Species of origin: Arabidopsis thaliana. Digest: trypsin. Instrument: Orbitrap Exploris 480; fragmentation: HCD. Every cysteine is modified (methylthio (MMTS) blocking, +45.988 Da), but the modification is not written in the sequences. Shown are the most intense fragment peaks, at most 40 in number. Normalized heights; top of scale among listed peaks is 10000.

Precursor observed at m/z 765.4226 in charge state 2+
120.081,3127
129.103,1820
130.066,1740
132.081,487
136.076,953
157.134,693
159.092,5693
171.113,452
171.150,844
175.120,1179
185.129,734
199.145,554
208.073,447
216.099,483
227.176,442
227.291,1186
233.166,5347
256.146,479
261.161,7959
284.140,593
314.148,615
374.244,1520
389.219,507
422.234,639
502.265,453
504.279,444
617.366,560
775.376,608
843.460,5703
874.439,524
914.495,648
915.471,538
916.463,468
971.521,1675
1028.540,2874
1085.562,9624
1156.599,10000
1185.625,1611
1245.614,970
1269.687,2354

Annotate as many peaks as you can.
y1 +R at 175.120, y4 +ELS at 504.279, y5 +I at 617.366, y7 +PE at 843.460, y7^2 at 422.234, y8 +A at 914.495, y9 +G at 971.521, y10 +G at 1028.540, y11 +G at 1085.562, y12 +A at 1156.599, y13 +I at 1269.687, b2 +FL at 261.161, b3 +I at 374.244, a2 at 233.166, int(IA-CO) at 157.134, int(IA) at 185.129, int(LI) at 227.176, imm. F at 120.081

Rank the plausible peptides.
{"FLIAGGGAPEIELSR": "99%"}

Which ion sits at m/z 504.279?
The ion observed at m/z 504.279 is y4. It represents the last 4 residues (ELSR), charge 1+.

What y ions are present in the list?
y1, y4, y5, y7, y8, y9, y10, y11, y12 and y13.